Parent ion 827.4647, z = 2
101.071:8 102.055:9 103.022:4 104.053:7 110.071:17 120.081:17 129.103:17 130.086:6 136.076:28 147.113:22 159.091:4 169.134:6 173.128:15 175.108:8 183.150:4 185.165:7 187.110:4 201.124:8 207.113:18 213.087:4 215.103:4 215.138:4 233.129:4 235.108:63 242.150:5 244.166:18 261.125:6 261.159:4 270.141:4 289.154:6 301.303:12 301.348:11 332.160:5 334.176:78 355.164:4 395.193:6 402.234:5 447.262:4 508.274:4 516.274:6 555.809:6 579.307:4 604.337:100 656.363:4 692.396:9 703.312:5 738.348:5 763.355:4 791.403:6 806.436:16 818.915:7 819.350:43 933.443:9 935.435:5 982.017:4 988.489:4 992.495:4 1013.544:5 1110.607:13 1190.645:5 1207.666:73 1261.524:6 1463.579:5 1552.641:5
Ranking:
- SFVIPPAELAINPSAK | almost certain, 99%
Modifications: none | Molecular formula: C77H124N18O22 | Monoisotopic mass: 1652.9138 Da | Backbone bonds with an ion: 7 of 15 | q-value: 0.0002 | Protein: Astrotactin-1 (Astn1, Q61137) | Measured neutral mass: 1652.915 Da
Explained peaks:
| m/z | ion |
|---|---|
| 102.055 | immonium E |
| 120.081 | immonium F |
| 129.103 | y1-H2O |
| 130.086 | y1-NH3 |
| 147.113 | y1 |
| 201.124 | y2-NH3 |
| 207.113 | a2 |
| 235.108 | b2 |
| 334.176 | b3 |
| 395.193 | PPAE internal |
| 402.234 | y4 |
| 447.262 | b4 |
| 508.274 | PPAEL internal |
| 516.274 | y5 |
| 555.809 | y11++ |
| 604.337 | y12++ |
| 1110.607 | y11 |
| 1190.645 | y12-NH3 |
| 1207.666 | y12 |

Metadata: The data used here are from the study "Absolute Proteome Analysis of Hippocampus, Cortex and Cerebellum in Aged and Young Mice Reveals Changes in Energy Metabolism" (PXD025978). Material from Mus musculus was analysed. enzyme=trypsin. For these measurements the instrument was Q Exactive HF and fragmentation was done by HCD.